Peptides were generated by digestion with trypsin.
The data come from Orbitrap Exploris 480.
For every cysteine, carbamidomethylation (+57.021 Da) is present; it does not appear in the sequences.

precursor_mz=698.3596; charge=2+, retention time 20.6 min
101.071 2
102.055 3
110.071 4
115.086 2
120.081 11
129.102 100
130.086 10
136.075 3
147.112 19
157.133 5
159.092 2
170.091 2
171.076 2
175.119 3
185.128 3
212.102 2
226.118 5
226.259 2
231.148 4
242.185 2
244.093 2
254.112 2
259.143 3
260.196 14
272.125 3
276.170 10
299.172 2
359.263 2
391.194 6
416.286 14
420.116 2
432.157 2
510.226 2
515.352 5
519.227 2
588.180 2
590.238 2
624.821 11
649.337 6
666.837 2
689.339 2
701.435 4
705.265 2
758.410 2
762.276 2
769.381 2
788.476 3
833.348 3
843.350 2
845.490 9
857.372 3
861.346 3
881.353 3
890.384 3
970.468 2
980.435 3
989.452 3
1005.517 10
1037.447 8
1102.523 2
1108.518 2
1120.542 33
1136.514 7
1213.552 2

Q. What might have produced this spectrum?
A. FKDCGSWVGVIK
ID confidence: 99%

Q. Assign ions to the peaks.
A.
mz,ion
147.112,y1
260.196,y2
359.263,y3
416.286,y4
515.352,y5
701.435,y6
845.490,y8
1005.517,y9
1120.542,y10
624.821,y11++
276.170,b2
391.194,b3
881.353,b7
980.435,b8
1037.447,b9
519.227,b9++
1136.514,b10
129.102,y1-H2O
130.086,y1-NH3
242.185,y2-H2O
1102.523,y10-H2O
259.143,b2-NH3
590.238,b5-H2O
510.226,b9-H2O++
1108.518,a10
420.116,int. DCGS
120.081,Imm-F
159.092,Imm-W